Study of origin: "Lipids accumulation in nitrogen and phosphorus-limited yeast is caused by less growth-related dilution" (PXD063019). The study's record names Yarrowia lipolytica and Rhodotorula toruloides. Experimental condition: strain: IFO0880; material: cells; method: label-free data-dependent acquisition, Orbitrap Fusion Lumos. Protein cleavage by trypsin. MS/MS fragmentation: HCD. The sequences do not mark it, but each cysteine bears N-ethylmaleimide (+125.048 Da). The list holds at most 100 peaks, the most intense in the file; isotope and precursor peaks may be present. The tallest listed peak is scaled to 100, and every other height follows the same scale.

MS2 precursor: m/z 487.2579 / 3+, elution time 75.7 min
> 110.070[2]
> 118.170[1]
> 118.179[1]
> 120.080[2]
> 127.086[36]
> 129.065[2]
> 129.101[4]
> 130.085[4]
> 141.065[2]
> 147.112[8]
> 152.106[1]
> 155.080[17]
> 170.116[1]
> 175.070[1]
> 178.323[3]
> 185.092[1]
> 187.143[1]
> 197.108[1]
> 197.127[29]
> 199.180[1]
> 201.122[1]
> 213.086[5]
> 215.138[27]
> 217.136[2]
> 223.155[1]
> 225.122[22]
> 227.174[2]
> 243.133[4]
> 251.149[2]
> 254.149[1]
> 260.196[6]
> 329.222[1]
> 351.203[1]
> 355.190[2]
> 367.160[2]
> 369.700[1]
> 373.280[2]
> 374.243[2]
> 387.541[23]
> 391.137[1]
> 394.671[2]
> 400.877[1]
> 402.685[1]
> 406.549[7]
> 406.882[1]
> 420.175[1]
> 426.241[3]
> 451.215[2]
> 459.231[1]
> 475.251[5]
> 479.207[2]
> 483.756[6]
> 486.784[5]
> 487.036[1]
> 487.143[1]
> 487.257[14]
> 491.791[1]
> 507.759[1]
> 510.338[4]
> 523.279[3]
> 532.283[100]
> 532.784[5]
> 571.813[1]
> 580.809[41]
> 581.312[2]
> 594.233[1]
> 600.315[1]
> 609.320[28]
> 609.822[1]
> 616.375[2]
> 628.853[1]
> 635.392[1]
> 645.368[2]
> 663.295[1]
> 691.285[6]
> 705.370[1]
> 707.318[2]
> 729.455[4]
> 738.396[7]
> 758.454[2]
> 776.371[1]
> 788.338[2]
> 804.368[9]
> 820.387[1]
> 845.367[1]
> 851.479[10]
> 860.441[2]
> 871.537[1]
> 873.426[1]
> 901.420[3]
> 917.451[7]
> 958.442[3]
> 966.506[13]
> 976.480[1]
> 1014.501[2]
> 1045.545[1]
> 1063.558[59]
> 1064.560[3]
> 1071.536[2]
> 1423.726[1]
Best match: ELGPPDLCHIIK
P(correct): 99%
PTMs: only the fixed ones
Bonds covered: 10 of 11
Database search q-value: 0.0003
Neutral mass: 1458.752 Da
Residues the ladder does not order: E1-L2
Assigned peaks: 147.112 = y1; 260.196 = y2; 373.280 = y3; 187.143 = y3 2+; 510.338 = y4; 738.396 = y5; 369.700 = y5 2+; 851.479 = y6; 426.241 = y6 2+; 966.506 = y7; 483.756 = y7 2+; 1063.558 = y8; 532.283 = y8 2+; 580.809 = y9 2+; 387.541 = y9 3+; 609.320 = y10 2+; 406.549 = y10 3+; 243.133 = b2; 129.101 = y1-H2O; 130.085 = y1-NH3; 1045.545 = y8-H2O; 523.279 = y8-H2O 2+; 600.315 = y10-H2O 2+; 225.122 = b2-H2O; 215.138 = a2; 487.257 = precursor 3+; 127.086 = int GP-CO; 155.080 = int GP; 185.092 = int PD-CO; 199.180 = int II-CO; 213.086 = int PD; 223.155 = int HI-CO; 227.174 = int II; 251.149 = int HI; 367.160 = int GPPD; 479.207 = int LCH; 594.233 = int DLCH; 691.285 = int PDLCH; 788.338 = int PPDLCH; 804.368 = int PDLCHI; 110.070 = imm. H; 406.882 = y10 3+ M+1; 532.784 = y8 2+ M+1; 581.312 = y9 2+ M+1; 609.822 = y10 2+ M+1; 1064.560 = y8 M+1